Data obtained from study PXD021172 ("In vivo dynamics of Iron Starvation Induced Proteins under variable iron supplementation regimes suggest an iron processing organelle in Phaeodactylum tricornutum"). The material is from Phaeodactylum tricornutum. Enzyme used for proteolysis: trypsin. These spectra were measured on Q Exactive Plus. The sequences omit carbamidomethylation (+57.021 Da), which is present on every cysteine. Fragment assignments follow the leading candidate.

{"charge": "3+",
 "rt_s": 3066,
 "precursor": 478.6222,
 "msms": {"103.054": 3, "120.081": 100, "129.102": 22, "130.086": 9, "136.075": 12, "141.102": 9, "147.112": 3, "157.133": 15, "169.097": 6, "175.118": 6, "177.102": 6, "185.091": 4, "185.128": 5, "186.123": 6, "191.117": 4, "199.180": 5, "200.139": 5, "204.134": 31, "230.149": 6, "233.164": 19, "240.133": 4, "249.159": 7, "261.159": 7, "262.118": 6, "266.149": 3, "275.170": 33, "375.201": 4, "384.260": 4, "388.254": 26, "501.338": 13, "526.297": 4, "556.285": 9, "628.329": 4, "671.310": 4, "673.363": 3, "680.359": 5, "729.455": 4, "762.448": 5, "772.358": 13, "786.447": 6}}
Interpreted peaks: -
Sequence: no peptide assigned
Measured neutral mass: 1432.845 Da